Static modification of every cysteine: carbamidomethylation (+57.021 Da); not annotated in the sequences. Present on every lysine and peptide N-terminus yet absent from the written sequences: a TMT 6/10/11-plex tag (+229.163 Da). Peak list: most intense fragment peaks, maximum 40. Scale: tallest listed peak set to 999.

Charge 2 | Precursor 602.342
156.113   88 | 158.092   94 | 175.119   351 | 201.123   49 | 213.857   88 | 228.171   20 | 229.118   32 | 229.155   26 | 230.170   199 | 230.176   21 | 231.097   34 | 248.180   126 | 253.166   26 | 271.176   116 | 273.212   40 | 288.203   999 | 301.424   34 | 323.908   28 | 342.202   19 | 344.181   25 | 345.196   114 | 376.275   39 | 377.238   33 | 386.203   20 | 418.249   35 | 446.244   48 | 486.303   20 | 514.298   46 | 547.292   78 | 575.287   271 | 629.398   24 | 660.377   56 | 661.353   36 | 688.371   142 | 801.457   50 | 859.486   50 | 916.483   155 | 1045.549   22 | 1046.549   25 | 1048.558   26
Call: DTELLDLR
Confidence: almost certain, 99%
Modified residues: only the fixed ones
Formula: C49[13C]4H91N12[15N]O18
Calculated monoisotopic mass: 1202.6710 Da
Explained intensity: 80%
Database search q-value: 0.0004
Organism: Mus musculus
Precursor neutral mass: 1202.669 Da
Stretches of unproven order: none
Fragment matches: 158.092 y1-NH3+ | 175.119 y1+ | 201.123 int(LD-CO) | 229.118 int(LD) | 230.170 cleaved tag | 231.097 int(TE) | 271.176 y2-NH3+ | 288.203 y2+ | 342.202 int(LLD) | 344.181 int(TEL) | 345.196 b1+ | 386.203 y3-NH3+ | 418.249 a2+ | 446.244 b2+ | 547.292 a3+ | 575.287 b3+ | 629.398 y5+ | 660.377 a4+ | 688.371 b4+ | 801.457 b5+ | 859.486 y7+ | 916.483 b6+

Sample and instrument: The biological material was derived from Mus musculus. Sample conditions: run type: fraction series; material: hippocampus; time: 12 months of age; extract: RIPA-insoluble fraction (8 M urea, 2% SDS); tmt mix: wild type and N40K transgenic; fraction: 28. The protease here was trypsin. How were the spectra acquired? On Q Exactive HF, using HCD.